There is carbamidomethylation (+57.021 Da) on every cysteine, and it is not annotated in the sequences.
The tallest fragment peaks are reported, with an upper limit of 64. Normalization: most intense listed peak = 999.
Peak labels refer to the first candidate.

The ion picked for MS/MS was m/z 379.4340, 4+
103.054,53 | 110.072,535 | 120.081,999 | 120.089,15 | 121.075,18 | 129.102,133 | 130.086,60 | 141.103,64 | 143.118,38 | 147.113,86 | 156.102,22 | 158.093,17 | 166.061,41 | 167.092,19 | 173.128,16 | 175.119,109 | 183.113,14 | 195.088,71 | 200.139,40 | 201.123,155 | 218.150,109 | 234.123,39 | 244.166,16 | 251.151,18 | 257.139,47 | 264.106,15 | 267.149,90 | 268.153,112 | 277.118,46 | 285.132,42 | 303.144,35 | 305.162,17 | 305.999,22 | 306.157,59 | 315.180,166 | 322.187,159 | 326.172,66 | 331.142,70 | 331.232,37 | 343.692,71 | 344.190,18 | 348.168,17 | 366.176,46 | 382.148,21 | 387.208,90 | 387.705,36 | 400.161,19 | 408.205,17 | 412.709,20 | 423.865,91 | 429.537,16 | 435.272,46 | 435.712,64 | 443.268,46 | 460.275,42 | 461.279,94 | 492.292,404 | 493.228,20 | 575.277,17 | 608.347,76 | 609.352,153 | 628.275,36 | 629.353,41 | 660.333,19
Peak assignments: 110.072 imm. H, 120.081 imm. F, 158.093 y1-NH3, 167.092 int GH-CO, 175.119 y1, 195.088 int GH, 201.123 a2, 251.151 int IH, 305.162 y2-NH3, 315.180 y5^2, 322.187 y2, 343.692 y6^2, 348.168 b3-H2O, 366.176 b3, 387.208 y7^2, 400.161 int HFD, 429.537 y11^3, 435.272 y3, 435.712 y8-NH3^2, 492.292 y4, 493.228 y9-NH3^2, 575.277 y10^2, 628.275 b5, 629.353 y5
Putative peptide: DIHFDNSGHGIFR
Confidence: 99%
Competing matches: none close
Molecular formula: C67H95N21O20
Error: +0.4 ppm
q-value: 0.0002
Protein match: UDP-N-acetylmuramate--L-alanine ligase (murC, Q181B7)
Position in protein: 244-256
Protein's organism: Clostridioides difficile
Order not shown by the fragments: D1-I2, F4-D5

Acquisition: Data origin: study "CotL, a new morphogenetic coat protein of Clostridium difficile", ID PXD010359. Sample from Clostridioides difficile 630. Spore protein pellets in 8 M urea/100 mM NH4HCO3, sonicated, reduced (TCEP), alkylated (iodoacetamide), digested with Lys-C then trypsin, C18 desalted; nLC-1000 coupled to Q Exactive HF, DDA. Sample details: strain: 630; material: spores; extract: total spore proteins, urea 8 M. Cleavage enzyme: trypsin. Measured on Q Exactive HF (HCD).